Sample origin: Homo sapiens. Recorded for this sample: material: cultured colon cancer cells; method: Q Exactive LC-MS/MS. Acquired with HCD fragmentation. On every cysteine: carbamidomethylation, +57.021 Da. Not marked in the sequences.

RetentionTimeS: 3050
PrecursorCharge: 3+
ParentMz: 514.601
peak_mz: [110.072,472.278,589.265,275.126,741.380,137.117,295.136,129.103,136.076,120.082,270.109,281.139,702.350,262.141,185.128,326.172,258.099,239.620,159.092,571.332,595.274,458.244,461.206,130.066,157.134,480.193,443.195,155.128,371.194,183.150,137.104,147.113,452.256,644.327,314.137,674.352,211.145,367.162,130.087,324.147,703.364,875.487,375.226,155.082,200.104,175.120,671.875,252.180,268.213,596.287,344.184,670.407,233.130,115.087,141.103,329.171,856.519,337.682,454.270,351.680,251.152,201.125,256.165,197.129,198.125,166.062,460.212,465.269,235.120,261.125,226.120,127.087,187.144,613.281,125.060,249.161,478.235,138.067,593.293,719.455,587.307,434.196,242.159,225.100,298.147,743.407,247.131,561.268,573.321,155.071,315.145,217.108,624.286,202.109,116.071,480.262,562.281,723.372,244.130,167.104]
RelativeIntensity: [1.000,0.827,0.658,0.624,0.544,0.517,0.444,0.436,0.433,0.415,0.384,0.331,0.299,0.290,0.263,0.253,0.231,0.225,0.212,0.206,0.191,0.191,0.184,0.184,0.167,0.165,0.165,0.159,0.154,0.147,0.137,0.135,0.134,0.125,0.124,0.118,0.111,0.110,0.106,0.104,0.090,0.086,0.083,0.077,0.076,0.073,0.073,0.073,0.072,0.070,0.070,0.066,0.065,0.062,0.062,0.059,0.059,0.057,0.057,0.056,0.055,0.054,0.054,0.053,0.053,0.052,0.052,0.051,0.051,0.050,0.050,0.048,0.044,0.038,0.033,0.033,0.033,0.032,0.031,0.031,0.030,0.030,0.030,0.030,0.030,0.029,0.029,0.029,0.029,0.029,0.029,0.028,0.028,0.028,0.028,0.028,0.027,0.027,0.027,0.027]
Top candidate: HHWQIVPGDPLDK [confident]
Modified residues: none
Elemental formula: C71H104N20O19
Monoisotopic mass: 1540.7787 Da
Intensity explained: 57%
Bond coverage: 11 of 12
Source protein: 116 kDa U5 small nuclear ribonucleoprotein component (EFTUD2, Q15029)
Precursor neutral mass: 1540.781 Da
Stretches of unproven order: none
Interpreted peaks: y1 at 147.11 | y2 at 262.14 | y3 at 375.23 | y4 at 472.28 | y5 at 587.31 | y6 at 644.33 | y7 at 741.38 | y7^2 at 371.19 | b2 at 275.13 | b2^2 at 138.07 | b3 at 461.21 | b4 at 589.27 | b4^2 at 295.14 | b5 at 702.35 | b5^2 at 351.68 | y1-18 at 129.10 | y1-17 at 130.09 | y2-18 at 244.13 | y4-18 at 454.27 | y7-18 at 723.37 | b3-18 at 443.20 | a2 at 247.13 | a4 at 561.27 | a5 at 674.35 | internal-PG-28 at 127.09 | internal-PG at 155.08 | internal-PL-28 at 183.15 | internal-VP at 197.13 | internal-PL at 211.15 | internal-PGD at 270.11 | internal-WQ at 315.15 | internal-HW at 324.15 | internal-DPL at 326.17 | internal-PGDP at 367.16 | internal-PGDPLD at 595.27 | imm(H) at 110.07 | imm(W) at 159.09